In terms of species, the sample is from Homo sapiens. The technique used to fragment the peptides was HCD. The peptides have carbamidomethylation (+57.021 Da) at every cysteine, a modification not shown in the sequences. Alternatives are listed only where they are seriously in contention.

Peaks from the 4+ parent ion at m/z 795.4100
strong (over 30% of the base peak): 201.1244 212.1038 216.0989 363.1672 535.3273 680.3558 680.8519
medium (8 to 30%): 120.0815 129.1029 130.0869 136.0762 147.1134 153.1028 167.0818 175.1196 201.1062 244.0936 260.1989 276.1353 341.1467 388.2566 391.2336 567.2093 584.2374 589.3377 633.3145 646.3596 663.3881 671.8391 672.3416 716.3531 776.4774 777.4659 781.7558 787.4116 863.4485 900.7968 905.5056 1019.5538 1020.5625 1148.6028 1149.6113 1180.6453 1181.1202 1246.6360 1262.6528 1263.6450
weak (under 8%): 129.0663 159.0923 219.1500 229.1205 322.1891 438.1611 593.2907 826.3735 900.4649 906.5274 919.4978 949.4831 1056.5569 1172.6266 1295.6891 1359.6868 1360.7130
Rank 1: GKM(ox)ERQVFLATWKDIPNENELQFQIK [probable, 90%]
Formula: C143H224N38O42S
Calculated monoisotopic mass: 3177.6281 Da
Precursor error: -5.4 ppm
Explained intensity: 57%
Protein's organism: Homo sapiens
Ion assignments: 147.1134 is y1, 260.1989 is y2, 388.2566 is y3, 535.3273 is y4, 663.3881 is y5, 776.4774 is y6, 905.5056 is y7, 1019.5538 is y8, 1148.6028 is y9, 1262.6528 is y10, 1359.6868 is y11, 680.3558 is y11^2, 949.4831 is y23^3, 167.0818 is b3^2, 129.1029 is y1-18, 130.0869 is y1-17, 646.3596 is y5-17, 671.8391 is y11-17^2, 787.4116 is b13-18^2, 341.1467 is int. PNE, 584.2374 is int. PNENE, 120.0815 is immonium F, 159.0923 is immonium W, 672.3416 is y11-17^2 M+1, 680.8519 is y11^2 M+1, 1020.5625 is y8 M+1, 1149.6113 is y9 M+1